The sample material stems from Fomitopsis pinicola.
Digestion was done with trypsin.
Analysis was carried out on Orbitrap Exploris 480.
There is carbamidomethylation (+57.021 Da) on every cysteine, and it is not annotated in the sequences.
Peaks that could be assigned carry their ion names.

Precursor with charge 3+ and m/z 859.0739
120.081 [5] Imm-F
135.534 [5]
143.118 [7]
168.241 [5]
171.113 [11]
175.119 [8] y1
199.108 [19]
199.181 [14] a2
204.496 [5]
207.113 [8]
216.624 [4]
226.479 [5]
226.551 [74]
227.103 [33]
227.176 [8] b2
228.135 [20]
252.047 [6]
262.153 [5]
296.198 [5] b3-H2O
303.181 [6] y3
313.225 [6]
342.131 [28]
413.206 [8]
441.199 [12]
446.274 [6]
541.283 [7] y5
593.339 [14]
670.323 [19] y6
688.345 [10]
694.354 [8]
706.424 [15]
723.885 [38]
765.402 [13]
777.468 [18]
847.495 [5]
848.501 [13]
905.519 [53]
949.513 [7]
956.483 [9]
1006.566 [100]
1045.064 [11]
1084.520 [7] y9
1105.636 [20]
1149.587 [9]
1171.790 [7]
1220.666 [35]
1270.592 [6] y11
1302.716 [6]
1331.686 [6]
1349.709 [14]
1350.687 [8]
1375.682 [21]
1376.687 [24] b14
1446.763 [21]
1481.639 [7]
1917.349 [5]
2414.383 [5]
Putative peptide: LLSFGDLSATGNEADEWVETHAGR (90%)
Theoretical neutral mass: 2574.1987 Da
Mass error: +0.5 ppm
Explained intensity: 13%
Bond coverage: 8 of 23
Precursor neutral mass: 2574.200 Da
Another precursor seems to contribute: IGTPEDVTGAAIFLASR (2+, m/z 859.46): 171.113: b2; 262.153: y2; 446.274: y4; 593.339: y5; 706.424: y6; 777.468: y7; 848.501: y8; 905.519: y9; 1006.566: y10; 1105.636: y11; 1220.666: y12; 1349.709: y13; 1446.763: y14